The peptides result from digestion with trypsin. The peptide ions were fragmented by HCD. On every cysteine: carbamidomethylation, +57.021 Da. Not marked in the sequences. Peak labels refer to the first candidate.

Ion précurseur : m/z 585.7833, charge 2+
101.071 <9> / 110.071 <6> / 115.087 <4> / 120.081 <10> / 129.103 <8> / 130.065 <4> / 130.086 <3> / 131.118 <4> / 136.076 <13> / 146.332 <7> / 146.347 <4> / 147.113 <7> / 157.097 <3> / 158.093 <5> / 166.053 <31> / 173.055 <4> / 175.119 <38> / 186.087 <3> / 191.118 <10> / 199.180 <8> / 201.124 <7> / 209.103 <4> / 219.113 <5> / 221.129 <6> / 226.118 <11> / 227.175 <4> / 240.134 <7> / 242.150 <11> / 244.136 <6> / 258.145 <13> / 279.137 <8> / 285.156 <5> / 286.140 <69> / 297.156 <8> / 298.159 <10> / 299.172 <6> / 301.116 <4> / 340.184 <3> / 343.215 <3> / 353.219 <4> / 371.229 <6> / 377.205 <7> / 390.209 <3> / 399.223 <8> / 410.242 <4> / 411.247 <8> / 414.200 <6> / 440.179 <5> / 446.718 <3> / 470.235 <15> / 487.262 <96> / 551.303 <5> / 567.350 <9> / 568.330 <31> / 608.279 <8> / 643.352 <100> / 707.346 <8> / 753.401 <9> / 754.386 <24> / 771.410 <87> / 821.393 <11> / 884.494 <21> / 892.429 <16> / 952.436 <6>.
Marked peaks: H immonium (110.071), y1 (166.053), b2 (209.103), y2 (279.137), b9^2+ (446.718), b6 (608.279), b7 (707.346), b8 (821.393), b9 (892.429)
Proposed sequence: AHNGDLVNAIM(+15.99)
Probability: 0.70
Could also be: none of these 0.30
Neutral mass: 1169.552 Da